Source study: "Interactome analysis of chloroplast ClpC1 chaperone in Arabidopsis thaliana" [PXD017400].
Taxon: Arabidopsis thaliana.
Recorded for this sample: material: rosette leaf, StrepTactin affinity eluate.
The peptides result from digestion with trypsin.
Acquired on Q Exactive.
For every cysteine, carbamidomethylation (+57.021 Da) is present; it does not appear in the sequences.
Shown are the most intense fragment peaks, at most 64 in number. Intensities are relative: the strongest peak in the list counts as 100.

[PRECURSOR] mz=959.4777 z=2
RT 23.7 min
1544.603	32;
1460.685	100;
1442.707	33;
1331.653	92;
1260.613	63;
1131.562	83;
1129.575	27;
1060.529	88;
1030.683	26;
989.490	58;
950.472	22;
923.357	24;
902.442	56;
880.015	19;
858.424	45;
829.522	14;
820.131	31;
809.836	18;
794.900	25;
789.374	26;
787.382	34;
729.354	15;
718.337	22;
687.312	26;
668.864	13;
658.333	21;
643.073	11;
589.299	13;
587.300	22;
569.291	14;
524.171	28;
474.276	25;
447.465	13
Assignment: LSEKEAEAASLAEDAQQK 0.99
Molecular formula: C79H132N22O33
Calculated monoisotopic mass: 1916.9327 Da
Precursor mass error: +4.2 ppm
Backbone bonds with an ion: 12 of 17
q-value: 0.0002
Peaks accounted for: {"y4": 474.28, "y5": 589.30, "y6": 718.34, "y7": 789.37, "y8": 902.44, "y9": 989.49, "y10": 1060.53, "y11": 1131.56, "y12": 1260.61, "y13": 1331.65, "y14": 1460.69, "y15(2+)": 794.90, "b5": 587.30, "b6": 658.33, "b7": 787.38, "b8": 858.42, "b11": 1129.58, "b5-18": 569.29, "precursor-18(2+)": 950.47}